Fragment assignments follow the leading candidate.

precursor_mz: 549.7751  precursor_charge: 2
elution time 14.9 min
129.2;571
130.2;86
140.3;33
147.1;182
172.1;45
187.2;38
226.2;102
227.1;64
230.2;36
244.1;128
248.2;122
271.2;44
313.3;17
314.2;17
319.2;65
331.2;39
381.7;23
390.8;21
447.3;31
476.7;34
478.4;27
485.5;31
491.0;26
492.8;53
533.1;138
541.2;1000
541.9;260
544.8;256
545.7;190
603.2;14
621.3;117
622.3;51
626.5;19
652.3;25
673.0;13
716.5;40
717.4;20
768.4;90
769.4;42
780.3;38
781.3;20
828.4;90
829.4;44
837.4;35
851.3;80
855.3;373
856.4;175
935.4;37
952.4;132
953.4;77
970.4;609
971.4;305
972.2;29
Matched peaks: y1-H2O at 129.2; y1 at 147.1; b2-H2O at 226.2; b2 at 244.1; y2 at 248.2; y3 at 319.2; b3 at 331.2; y4 at 447.3; prec-H2O²⁺ at 541.2; y6 at 621.3; y6 isotope at 622.3; b6 at 652.3; y7 at 768.4; y7 isotope at 769.4; b7 at 780.3; b7 isotope at 781.3; y8-H2O at 837.4; b8 at 851.3; y8 at 855.3; y8 isotope at 856.4; b9-NH3 at 935.4; b9 at 952.4; y9 at 970.4; y9 isotope at 971.4
Proposed peptide: KDSFSSQATK
Probability: 99%
Other possibilities: none
Monoisotopic mass: 1097.5353 Da; Matched intensity: 71%; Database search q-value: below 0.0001; Source protein: WD repeat-containing protein 91 (Wdr91, Q7TMQ7); Neutral mass: 1097.536 Da; Order not fixed by the main ion series: none

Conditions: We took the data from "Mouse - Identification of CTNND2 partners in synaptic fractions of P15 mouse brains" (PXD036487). Sample organism: Mus musculus. Sample conditions: strain: Swiss; material: brain synaptic membrane fraction; time: postnatal day 15. Cleaved with trypsin. Mass spectrometer Orbitrap Fusion, fragmentation HCD. MS2 resolution: low (0.5 m/z tolerance).